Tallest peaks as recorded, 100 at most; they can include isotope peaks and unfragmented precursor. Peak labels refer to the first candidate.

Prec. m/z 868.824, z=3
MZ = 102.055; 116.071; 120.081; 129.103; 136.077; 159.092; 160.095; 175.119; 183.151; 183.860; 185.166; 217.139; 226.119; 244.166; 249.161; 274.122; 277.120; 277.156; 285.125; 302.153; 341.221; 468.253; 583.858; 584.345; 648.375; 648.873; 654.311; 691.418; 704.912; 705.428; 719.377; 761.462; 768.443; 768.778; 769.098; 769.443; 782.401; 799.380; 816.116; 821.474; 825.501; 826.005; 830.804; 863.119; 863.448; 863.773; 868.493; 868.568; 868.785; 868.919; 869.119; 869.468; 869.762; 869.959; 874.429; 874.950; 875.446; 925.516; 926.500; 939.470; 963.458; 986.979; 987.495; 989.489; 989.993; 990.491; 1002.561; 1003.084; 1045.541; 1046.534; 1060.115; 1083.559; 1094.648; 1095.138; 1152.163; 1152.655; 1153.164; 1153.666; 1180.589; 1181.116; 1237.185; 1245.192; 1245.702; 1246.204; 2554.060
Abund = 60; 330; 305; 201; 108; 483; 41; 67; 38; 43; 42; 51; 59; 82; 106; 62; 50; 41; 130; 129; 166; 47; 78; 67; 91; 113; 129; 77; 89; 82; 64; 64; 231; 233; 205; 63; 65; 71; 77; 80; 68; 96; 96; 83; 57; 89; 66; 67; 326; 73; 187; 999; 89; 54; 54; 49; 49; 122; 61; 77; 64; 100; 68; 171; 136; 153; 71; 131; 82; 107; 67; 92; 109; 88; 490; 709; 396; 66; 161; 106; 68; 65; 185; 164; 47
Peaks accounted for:
mz,ion
1152.655,b21^2+ isotope
1152.163,b21^2+
159.092,imm W
1153.164,b21^2+ 2nd isotope
116.071,y1
1245.702,b22^2+ isotope
1246.204,b22^2+ 2nd isotope
302.153,y2
654.311,internal-PQELAD
925.516,b9
648.873,b12^2+ isotope
1094.648,b20^2+
826.005,b15^2+ isotope
1083.559,y9
648.375,b12^2+
704.912,b13^2+
583.858,b11^2+
825.501,b15^2+
1153.666,b21^2+ 3rd isotope
1245.192,b22^2+
761.462,b14^2+
102.055,imm E
160.095,imm W isotope
Assignment: SGIIRPTAEKLEILKPQELADWP
Assignment confidence: 0.90
Mods: none
Monoisotopic mass: 2603.4323 Da
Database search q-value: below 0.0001
Source protein: RmlC-like jelly roll fold (DEACI_1333, A0A8S0XBB3)
Location: 202-224
Taxon: Acididesulfobacillus acetoxydans
Measured neutral mass: 2603.450 Da
Residues whose order the peaks leave open: S1-E9, K10-L11, P16-A20

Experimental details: Sample from Acididesulfobacillus acetoxydans. The sample: strain: DSM 29876; material: cells; medium: anoxic basal medium with glycerol and yeast extract; time: mid-exponential phase; treatment: nitrate as electron acceptor (20 mM nitrate). The digestion used trypsin. MS2 spectra: HCD, acquired on Orbitrap Exploris 480.